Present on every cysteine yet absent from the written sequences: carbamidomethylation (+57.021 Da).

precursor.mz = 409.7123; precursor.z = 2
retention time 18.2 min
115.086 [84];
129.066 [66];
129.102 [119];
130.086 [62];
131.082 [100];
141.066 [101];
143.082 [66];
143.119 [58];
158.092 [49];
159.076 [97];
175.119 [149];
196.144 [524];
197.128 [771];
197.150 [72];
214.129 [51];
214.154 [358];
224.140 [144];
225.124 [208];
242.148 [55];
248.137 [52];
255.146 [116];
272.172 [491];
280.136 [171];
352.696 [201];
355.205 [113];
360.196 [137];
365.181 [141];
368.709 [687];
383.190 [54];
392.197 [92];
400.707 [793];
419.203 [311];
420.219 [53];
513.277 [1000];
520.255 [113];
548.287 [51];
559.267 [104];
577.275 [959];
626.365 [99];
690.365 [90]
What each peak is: 175.12 y1, 272.17 y2, 419.20 y3, 520.26 y4, 577.28 y5, 690.37 y6, 242.15 b2, 158.09 y1-NH3, 255.15 y2-NH3, 513.28 y5-CH4SO, 559.27 y5-H2O, 280.14 y5-H2O²⁺, 626.37 y6-CH4SO, 224.14 b2-H2O, 225.12 b2-NH3, 383.19 b4-NH3, 214.15 a2, 400.71 parent-H2O²⁺, 131.08 int(GT-CO), 141.07 int(GT-H2O), 159.08 int(GT)
Suggested sequence: QLGTM[+15.9949]PR (99%)
Calculated monoisotopic mass: 817.4116 Da; Intensity explained: 62%; Bond coverage: 6 of 6; Protein: Glial fibrillary acidic protein (Gfap, P03995); Location: 27-33; Order not fixed by the main ion series: none

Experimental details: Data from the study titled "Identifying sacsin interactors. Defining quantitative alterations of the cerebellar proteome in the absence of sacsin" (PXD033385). The study's record names Homo sapiens and Mus musculus. Conditions of this sample: strain: C57BL/6; material: cerebellum; genotype: Sacs knockout; extract: whole tissue lysate (8 M urea); method: Orbitrap Exploris 480. Proteolysis was carried out with trypsin. Tandem mass spectra were obtained by HCD.